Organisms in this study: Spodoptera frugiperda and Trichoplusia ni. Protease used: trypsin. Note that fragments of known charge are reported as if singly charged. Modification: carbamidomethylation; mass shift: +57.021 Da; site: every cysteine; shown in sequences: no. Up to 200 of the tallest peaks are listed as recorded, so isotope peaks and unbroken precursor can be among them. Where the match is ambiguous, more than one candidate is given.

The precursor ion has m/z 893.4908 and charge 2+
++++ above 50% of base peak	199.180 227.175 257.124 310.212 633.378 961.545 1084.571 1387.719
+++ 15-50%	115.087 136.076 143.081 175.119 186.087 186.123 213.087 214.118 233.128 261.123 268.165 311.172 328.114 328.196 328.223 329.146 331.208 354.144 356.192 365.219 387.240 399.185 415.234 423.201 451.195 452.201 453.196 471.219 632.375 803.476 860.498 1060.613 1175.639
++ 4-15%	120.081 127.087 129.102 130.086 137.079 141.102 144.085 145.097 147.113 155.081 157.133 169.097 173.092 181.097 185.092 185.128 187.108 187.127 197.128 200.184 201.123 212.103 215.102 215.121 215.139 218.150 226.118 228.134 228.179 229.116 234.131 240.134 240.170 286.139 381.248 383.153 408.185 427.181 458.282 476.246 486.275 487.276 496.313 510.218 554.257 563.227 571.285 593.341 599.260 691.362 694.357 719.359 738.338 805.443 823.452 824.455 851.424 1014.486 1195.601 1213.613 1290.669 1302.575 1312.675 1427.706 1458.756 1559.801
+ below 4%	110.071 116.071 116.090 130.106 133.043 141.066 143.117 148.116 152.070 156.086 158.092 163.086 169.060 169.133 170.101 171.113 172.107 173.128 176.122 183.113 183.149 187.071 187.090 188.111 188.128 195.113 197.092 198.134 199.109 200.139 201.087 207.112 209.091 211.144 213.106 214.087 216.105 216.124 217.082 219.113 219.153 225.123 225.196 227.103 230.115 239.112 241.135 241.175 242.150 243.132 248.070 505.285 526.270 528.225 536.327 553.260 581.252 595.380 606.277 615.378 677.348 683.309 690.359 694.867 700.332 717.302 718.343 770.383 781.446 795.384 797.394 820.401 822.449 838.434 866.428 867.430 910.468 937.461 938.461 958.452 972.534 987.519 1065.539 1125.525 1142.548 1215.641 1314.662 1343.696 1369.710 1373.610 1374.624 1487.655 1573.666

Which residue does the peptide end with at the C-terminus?
Arginine, written R.

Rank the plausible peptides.
LLTAPDDVTGPLYVGVR, very strong

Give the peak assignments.
175.119 → y1
331.208 → y3
593.341 → y5
803.476 → y7
860.498 → y8
961.545 → y9
1060.613 → y10
1175.639 → y11
1290.669 → y12
1387.719 → y13
694.357 → y13++
1458.756 → y14
1559.801 → y15
227.175 → b2
328.223 → b3
496.313 → b5
158.092 → y1-NH3
1369.710 → y13-H2O
310.212 → b3-H2O
381.248 → b4-H2O
199.180 → a2
268.165 → int(GPL)
328.114 → int(PDD)
427.181 → int(PDDV)
528.225 → int(PDDVT)
136.076 → immonium Y
137.079 → immonium Y M+1
176.122 → y1 M+1
200.184 → a2 M+1
228.179 → b2 M+1